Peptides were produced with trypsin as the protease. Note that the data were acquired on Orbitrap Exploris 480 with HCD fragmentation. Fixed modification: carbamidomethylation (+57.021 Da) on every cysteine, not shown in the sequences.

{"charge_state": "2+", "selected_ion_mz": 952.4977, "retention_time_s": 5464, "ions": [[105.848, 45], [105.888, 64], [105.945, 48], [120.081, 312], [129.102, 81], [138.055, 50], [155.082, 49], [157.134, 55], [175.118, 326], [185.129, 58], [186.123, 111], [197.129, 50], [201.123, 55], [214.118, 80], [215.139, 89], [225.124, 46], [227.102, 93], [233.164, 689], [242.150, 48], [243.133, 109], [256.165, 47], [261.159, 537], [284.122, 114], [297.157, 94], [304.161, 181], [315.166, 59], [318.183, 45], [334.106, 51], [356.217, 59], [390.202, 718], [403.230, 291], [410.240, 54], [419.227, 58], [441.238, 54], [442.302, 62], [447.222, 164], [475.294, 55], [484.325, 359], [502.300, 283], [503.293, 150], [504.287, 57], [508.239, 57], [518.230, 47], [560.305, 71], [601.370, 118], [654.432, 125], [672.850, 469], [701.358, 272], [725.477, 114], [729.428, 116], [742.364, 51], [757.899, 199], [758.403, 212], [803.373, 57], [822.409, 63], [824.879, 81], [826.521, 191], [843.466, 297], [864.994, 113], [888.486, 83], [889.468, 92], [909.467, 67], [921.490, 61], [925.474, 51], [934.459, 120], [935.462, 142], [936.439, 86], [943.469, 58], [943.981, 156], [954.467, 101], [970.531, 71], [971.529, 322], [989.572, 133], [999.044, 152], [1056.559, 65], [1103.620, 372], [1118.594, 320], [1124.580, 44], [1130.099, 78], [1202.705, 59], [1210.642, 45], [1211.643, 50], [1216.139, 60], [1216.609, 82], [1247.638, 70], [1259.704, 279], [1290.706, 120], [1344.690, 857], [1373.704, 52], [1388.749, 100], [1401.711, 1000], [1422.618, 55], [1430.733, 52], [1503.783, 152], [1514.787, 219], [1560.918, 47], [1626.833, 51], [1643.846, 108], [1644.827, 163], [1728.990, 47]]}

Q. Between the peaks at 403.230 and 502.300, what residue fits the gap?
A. The difference is 99.070, which corresponds to valine (V), residue mass 99.068.

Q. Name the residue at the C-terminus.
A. It is arginine (R).

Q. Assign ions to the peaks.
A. 175.118 (y1), 304.161 (y2), 403.230 (y3), 502.300 (y4), 601.370 (y5), 729.428 (y6), 843.466 (y7), 971.529 (y8), 1118.594 (y9), 1247.638 (y10), 1344.690 (y11), 672.850 (y11++), 1401.711 (y12), 701.358 (y12++), 1514.787 (y13), 757.899 (y13++), 1643.846 (y14), 261.159 (b2), 390.202 (b3), 503.293 (b4), 560.305 (b5), 1626.833 (y14-NH3), 233.164 (a2), 475.294 (a4), 943.981 (p-NH3++), 155.082 (internal-GP), 215.139 (internal-IE-CO), 225.124 (internal-IE-H2O), 227.102 (internal-PE), 243.133 (internal-IE), 284.122 (internal-GPE), 356.217 (internal-IEL), 120.081 (imm F), 758.403 (y13++ isotope)

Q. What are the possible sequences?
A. FIELGPEFQNQVVVER (99%)